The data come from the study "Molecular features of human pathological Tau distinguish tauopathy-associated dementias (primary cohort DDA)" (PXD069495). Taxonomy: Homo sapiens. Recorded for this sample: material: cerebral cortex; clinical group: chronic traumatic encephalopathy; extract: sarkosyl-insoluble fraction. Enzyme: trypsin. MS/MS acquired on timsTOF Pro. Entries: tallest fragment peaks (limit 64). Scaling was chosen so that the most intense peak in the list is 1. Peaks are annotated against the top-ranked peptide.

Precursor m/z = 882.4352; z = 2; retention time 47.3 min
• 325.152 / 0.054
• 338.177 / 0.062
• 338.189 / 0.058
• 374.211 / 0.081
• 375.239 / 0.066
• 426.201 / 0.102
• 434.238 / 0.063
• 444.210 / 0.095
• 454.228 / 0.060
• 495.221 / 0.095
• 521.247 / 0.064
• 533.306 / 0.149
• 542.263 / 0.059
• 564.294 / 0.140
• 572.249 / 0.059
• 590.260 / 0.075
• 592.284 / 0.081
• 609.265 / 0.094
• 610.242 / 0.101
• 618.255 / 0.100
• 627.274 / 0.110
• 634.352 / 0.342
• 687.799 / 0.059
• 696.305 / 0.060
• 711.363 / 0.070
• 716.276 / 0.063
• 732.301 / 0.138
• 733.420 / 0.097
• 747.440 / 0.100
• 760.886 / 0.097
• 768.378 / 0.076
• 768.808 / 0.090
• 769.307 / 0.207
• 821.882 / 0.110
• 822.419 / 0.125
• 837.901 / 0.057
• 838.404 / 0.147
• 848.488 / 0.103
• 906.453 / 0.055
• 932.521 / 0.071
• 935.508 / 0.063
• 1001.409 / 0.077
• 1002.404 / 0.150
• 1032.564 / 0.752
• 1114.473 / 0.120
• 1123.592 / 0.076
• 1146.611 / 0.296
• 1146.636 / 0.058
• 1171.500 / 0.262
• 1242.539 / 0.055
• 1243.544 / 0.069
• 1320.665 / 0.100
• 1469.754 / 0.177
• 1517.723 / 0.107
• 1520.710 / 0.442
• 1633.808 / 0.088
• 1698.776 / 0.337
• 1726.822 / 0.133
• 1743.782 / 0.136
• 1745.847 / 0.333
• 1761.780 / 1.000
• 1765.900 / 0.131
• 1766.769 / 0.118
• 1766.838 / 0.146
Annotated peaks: 375.239 (y3); 533.306 (y5); 634.352 (y6); 747.440 (y7); 848.488 (y8); 935.508 (y9); 1032.564 (y10); 1146.611 (y11); 1320.665 (y12); 711.363 (y13^2+); 768.378 (y14^2+); 444.210 (b4); 618.255 (b5); 732.301 (b6); 1517.723 (y14-H2O); 325.152 (b3-H2O); 426.201 (b4-H2O); 590.260 (a5)
Rank 1: EVNTC(pam)NPSTITGTLSR
Confidence: confident, 99%
Modifications: propionamide on C5 | Elemental formula: C71H122N22O28S | Monoisotopic mass: 1762.8520 Da | Cleavages seen: 11 of 15 | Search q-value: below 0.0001 | Protein: Adhesion G protein-coupled receptor B2 (ADGRB2, O60241) | Protein positions: 1258-1273 | Organism: Homo sapiens | Precursor neutral mass: 1762.856 Da